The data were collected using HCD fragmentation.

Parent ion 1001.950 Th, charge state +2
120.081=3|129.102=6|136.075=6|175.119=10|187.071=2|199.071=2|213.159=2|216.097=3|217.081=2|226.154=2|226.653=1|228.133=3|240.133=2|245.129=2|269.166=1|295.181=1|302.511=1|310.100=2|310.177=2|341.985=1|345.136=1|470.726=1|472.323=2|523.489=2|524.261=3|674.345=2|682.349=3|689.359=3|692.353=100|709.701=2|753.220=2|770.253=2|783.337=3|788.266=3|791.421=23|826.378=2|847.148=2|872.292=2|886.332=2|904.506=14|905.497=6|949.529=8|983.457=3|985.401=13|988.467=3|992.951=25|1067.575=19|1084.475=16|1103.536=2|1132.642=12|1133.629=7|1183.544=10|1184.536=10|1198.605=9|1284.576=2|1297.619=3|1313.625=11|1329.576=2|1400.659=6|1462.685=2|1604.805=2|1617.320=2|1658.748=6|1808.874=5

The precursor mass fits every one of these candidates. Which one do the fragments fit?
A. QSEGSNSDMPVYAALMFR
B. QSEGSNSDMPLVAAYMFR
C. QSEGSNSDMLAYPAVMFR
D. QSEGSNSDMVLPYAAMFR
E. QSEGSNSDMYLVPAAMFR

Result: E, QSEGSNSDMYLVPAAMFR.

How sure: firm
Interpreted peaks:
175.119	y1
524.261	y4
692.353	y6
791.421	y7
904.506	y8
1067.575	y9
1198.605	y10
1313.625	y11
1400.659	y12
1658.748	y15
216.097	b2
345.136	b3
199.071	b2-NH3
788.266	b8-NH3
992.951	prec-H2O++
187.071	int. EG
213.159	int. LV
217.081	int. SE
240.133	int. PAA
120.081	imm F
136.075	imm Y